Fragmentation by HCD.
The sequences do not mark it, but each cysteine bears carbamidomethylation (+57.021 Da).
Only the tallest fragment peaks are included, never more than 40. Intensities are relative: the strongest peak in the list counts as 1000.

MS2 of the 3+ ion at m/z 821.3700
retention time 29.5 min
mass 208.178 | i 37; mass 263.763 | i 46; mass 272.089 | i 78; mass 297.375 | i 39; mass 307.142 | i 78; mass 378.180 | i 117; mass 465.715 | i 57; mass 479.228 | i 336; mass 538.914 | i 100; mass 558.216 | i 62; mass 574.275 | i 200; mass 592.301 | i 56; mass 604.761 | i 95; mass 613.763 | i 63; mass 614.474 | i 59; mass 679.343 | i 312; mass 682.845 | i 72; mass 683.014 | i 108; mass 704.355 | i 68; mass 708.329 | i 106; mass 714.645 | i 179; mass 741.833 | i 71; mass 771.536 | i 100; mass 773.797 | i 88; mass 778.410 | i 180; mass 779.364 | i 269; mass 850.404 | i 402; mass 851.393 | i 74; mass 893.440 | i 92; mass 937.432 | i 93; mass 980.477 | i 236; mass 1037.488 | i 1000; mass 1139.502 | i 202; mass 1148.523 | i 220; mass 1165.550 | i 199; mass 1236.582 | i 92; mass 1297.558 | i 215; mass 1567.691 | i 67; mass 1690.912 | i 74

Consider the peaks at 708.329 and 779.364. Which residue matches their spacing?
Observed difference: 71.035. Matching residue: alanine (A). Residue mass: 71.037.

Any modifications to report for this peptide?
No reportable modification.

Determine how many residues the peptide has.
Number of residues: 25.

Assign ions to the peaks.
307.142 y2; 378.180 y3; 479.228 y4; 679.343 y6; 778.410 y7; 893.440 y8; 980.477 y9; 1037.488 y10; 1165.550 y11; 1236.582 y12; 708.329 b7; 779.364 b8; 850.404 b9; 937.432 b10; 1139.502 b12; 613.763 b13++; 1297.558 b14; 741.833 b16++; 1148.523 y11-NH3; 574.275 y11-H2O++; 604.761 b13-H2O++

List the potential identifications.
KGGSYSQAASSDSAQGSDVSLTACK
ID confidence: firm, 99%

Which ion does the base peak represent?
The peak at m/z 1037.488 is the ion y10, which here means the last 10 residues (GSDVSLTACK), charge 1+.

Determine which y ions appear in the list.
y2, y3, y4, y6, y7, y8, y9, y10, y11 and y12.

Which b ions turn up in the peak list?
b7, b8, b9, b10, b12, b13, b14 and b16.

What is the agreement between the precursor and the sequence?
With a calculated m/z of 821.3748, the error comes to -5.9 ppm.